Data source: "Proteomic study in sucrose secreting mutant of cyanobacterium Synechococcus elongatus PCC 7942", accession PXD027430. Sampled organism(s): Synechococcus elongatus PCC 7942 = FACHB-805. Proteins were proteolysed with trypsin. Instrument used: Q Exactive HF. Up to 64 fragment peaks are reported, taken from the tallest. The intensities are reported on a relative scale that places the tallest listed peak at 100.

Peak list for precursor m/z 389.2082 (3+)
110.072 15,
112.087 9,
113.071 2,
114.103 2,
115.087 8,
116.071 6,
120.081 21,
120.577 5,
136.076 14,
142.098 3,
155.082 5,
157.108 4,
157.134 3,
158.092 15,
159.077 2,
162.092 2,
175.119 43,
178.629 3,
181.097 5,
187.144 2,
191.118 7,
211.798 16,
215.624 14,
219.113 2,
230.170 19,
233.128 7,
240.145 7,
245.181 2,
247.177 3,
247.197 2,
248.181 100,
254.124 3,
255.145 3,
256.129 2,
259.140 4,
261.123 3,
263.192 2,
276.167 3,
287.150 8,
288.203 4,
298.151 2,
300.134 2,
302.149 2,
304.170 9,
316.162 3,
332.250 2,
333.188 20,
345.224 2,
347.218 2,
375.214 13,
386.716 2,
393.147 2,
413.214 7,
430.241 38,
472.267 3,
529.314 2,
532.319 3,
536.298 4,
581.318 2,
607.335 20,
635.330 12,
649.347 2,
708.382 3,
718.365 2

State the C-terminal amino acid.
R, that is, arginine.

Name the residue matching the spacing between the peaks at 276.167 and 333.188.
Here the gap is 57.021, a match for glycine (G) with its residue mass of 57.021.

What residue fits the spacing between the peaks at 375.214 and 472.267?
Difference 97.053, in line with proline (P) (residue mass 97.053).

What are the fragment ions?
  175.12 y(1) +R
  276.17 y(2) +T
  333.19 y(3) +G
  430.24 y(4) +P
  215.62 y(4)^2
  219.11 b(2) +AF
  375.21 b(3) +R
  472.27 b(4) +P
  635.33 b(5) +Y
  157.11 y(1)-H2O
  158.09 y(1)-NH3
  259.14 y(2)-NH3
  316.16 y(3)-NH3
  413.21 y(4)-NH3
  718.37 b(6)-H2O
  191.12 a(2)
  347.22 a(3)
  607.34 a(5)
  155.08 int PG
  159.08 int GT
  233.13 int PY-CO
  256.13 int TPG
  261.12 int PY
  112.09 imm(R-NH3)
  120.08 imm(F)
  136.08 imm(Y)

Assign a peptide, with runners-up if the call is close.
AFRPYTPGTR, 99%

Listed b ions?
b2, b3, b4 and b5.

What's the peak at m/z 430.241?
What appears at m/z 430.241 is y(4), namely the last 4 residues (PGTR), charge 1+.

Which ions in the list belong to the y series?
y1, y2, y3 and y4.